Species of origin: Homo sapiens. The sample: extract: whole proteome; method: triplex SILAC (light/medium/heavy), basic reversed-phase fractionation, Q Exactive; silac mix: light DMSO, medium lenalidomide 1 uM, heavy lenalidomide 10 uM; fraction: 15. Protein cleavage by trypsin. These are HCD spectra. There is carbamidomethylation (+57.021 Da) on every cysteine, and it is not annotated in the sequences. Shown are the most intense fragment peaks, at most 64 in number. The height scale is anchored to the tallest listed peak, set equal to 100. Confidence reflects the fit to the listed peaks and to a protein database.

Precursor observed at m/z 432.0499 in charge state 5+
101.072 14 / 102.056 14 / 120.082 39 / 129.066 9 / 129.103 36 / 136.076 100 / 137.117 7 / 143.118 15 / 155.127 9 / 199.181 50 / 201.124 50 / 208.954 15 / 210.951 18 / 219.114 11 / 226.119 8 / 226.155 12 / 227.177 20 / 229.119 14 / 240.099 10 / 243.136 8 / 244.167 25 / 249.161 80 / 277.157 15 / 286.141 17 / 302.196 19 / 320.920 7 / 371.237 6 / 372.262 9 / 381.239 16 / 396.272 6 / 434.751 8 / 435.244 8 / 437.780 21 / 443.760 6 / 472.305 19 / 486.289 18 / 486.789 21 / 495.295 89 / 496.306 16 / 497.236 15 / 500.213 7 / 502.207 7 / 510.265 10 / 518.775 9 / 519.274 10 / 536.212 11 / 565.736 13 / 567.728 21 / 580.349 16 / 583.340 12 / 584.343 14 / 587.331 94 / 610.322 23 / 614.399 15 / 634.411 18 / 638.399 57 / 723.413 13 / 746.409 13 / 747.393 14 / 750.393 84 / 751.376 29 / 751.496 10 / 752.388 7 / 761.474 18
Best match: QQKEIIEQGIDLFNKKPK
ID confidence: fairly high, 90%
Precursor error: +6.0 ppm | Matched intensity: 33% | Organism: Homo sapiens
Matched peaks: 244.167 y2, 372.262 y3, 614.399 y5, 761.474 y6, 381.239 y6 2+, 437.780 y7 2+, 495.295 y8 2+, 580.349 y10 2+, 435.244 b7 2+, 129.103 y1-H2O, 226.155 y2-H2O, 486.289 y8-H2O 2+, 240.099 b2-NH3, 497.236 b4-NH3, 610.322 b5-NH3, 723.413 b6-NH3, 518.775 b9-H2O 2+, 519.274 b9-NH3 2+, 101.072 a1, 286.141 int GID, 102.056 imm(E), 120.082 imm(F), 486.789 y8-H2O 2+ M+1